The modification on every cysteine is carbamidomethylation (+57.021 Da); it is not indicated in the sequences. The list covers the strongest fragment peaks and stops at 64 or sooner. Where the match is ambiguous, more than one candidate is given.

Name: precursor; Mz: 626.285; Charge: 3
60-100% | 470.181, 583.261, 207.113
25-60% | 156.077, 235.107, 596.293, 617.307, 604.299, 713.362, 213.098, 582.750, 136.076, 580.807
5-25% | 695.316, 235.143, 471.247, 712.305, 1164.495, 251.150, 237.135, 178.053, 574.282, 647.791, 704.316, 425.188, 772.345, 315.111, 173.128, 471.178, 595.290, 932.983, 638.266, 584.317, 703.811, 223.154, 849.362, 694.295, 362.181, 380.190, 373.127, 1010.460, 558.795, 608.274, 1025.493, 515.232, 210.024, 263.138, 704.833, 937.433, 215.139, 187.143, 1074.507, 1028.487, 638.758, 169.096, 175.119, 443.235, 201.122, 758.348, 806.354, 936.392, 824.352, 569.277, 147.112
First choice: SFVHLEPMSHELPCGH
Confidence in the match: very strong
Modified residues: only the fixed ones
Elemental formula: C82H121N23O24S2
Theoretical neutral mass: 1875.8396 Da
Share of listed intensity explained: 60%
Bond coverage: 13 of 15
Protein: Alpha-2-macroglobulin (A2M, P01023)
Position in protein: 457-472
Protein's organism: Homo sapiens
Precursor neutral mass: 1875.833 Da
Cleavage: one end was not made by the enzyme
Stretches of unproven order: S1-F2, P7-M8
Peak labels: 156.077 -> y1, 207.113 -> a2, 213.098 -> y2, 223.154 -> internal-HL-CO, 235.107 -> b2, 237.135 -> internal-VH, 251.150 -> internal-HL, 315.111 -> internal-PCG, 362.181 -> internal-HLE-H2O, 373.127 -> y3, 380.190 -> internal-HLE, 425.188 -> y7++, 470.181 -> y4, 515.232 -> y13+++, 582.750 -> y10++, 583.261 -> y5, 584.317 -> b5, 638.266 -> y11-H2O++, 647.791 -> b11++, 694.295 -> y6-H2O, 695.316 -> internal-PMSHEL, 703.811 -> y12++, 704.316 -> y12++ isotope, 712.305 -> y6, 713.362 -> b6, 772.345 -> y13++, 849.362 -> y7, 936.392 -> y8, 1010.460 -> b9-H2O, 1028.487 -> b9, 1164.495 -> y10

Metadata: The sample originates from Homo sapiens. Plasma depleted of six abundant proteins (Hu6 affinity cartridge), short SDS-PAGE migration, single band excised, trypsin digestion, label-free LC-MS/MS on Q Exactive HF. Conditions of this sample: material: depleted plasma; treatment: adalimumab; clinical group: axial spondyloarthritis, non-responder. Protease: trypsin. Data were collected on Q Exactive HF.